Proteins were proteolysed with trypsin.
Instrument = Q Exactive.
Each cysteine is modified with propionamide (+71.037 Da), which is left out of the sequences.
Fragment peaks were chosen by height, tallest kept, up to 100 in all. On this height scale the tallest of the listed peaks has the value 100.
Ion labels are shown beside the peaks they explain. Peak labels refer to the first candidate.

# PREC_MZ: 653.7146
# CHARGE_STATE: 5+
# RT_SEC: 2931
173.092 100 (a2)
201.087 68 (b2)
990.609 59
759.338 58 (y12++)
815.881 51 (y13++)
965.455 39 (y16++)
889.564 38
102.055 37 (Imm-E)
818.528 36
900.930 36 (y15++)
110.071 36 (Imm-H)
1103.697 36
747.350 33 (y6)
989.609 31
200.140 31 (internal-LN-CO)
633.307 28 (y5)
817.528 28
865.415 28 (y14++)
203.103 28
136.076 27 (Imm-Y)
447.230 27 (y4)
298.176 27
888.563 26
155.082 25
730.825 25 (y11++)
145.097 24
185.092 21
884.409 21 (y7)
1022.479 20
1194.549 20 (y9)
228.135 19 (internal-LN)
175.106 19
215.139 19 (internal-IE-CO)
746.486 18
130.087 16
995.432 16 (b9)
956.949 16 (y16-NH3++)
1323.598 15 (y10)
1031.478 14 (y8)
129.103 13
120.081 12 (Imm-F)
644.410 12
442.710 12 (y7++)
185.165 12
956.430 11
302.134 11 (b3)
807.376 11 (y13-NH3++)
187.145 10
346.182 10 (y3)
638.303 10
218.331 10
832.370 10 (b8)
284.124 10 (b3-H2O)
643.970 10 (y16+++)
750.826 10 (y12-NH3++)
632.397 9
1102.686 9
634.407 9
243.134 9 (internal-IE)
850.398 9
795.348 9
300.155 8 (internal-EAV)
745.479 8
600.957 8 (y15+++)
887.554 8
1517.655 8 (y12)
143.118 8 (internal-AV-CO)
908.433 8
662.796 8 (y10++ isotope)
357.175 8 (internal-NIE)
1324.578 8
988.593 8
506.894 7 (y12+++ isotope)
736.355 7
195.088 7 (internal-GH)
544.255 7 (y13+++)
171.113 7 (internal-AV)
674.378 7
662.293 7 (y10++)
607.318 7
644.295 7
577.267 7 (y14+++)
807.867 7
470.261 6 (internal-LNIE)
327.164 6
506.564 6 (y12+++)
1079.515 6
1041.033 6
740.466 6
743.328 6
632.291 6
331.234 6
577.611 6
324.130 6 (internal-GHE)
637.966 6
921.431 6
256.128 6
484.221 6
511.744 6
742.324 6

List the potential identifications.
AETATDKDYLNIEAVIGHEYFHNWTGNR, probability 99%
Apparently also in the isolation window: TTLTAAITTVLAK, charge 2, m/z 652.40; its peaks: b2 203.103, y3 331.234, y6 632.397, y7 745.479, y9 887.554